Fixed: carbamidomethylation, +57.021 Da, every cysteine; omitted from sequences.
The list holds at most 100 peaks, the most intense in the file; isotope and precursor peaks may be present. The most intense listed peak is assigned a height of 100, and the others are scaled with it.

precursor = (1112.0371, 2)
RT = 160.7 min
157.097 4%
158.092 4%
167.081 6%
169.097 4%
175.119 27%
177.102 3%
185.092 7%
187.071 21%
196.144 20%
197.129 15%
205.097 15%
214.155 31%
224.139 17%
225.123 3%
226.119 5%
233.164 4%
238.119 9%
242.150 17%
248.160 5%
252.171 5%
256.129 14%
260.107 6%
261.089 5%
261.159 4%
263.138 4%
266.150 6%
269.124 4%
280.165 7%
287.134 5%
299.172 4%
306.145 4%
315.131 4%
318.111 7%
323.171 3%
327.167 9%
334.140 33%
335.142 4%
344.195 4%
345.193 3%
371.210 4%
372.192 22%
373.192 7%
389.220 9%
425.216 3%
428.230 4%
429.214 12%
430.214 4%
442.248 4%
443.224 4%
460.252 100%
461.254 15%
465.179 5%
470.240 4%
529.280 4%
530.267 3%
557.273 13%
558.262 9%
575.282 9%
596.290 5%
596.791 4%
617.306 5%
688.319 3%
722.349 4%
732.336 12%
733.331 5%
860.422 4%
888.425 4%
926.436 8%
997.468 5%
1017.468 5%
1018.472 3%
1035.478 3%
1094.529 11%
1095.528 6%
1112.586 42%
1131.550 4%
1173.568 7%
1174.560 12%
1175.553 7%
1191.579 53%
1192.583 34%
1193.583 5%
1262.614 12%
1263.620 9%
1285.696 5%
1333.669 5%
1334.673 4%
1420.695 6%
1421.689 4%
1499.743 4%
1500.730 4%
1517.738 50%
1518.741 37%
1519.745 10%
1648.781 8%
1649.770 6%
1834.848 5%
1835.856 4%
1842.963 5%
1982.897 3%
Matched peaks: 175.119: y1 +R | 460.252: y4 +GVE | 722.349: y6 +FD | 926.436: y8 +GF | 997.468: y9 +A | 1094.529: y10 +P | 1191.579: y11 +P | 596.290: y11++ | 1262.614: y12 +A | 1333.669: y13 +A | 1420.695: y14 +S | 1517.738: y15 +P | 1834.848: y18 +GEM | 242.150: b2 +QL | 389.220: b3 +F | 575.282: b5 +GE | 1648.781: b16 | 158.092: y1-NH3 | 287.134: y2-NH3 | 443.224: y4-NH3 | 1173.568: y11-H2O | 1174.560: y11-NH3 | 1499.743: y15-H2O | 1500.730: y15-NH3 | 224.139: b2-H2O | 225.123: b2-NH3 | 371.210: b3-H2O | 372.192: b3-NH3 | 428.230: b4-H2O | 429.214: b4-NH3 | 557.273: b5-H2O | 558.262: b5-NH3 | 688.319: b6-H2O | 214.155: a2 | 157.097: int GV | 167.081: int PS-H2O | 169.097: int AP | 177.102: int FG-CO | 185.092: int PS | 187.071: int GE | 205.097: int FG | 226.119: int PAG | 233.164: int LF-CO | 238.119: int PSA-H2O | 256.129: int PSA | 261.089: int EM | 261.159: int LF | 266.150: int APP | 318.111: int GEM | 323.171: int PPAG | 327.167: int PSAA | 334.140: int FGE | 465.179: int FGEM | 470.240: int PPAGF | 617.306: int PPAGFF | 335.142: int FGE 13C | 373.192: b3-NH3 13C | 430.214: b4-NH3 13C | 461.254: y4 13C | 596.791: y11++ 13C | 1095.528: y10 13C | 1192.583: y11 13C | 1193.583: y11 13C2 | 1263.620: y12 13C | 1334.673: y13 13C | 1421.689: y14 13C | 1518.741: y15 13C | 1519.745: y15 13C2 | 1835.856: y18 13C
Putative IDs:
#1 QLFGEMPSAAPPAGFFDGVER: 99%
PTMs: none; Calculated mass: 2222.0466 Da; Matched intensity: 80%; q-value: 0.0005

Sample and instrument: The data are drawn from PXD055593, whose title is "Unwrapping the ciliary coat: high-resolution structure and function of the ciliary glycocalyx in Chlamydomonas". Origin (species): Chlamydomonas reinhardtii. Recorded for this sample: strain: M32; genotype: wild type; material: isolated cilia. Peptides were produced with trypsin as the protease. Acquired on Q Exactive HF with HCD.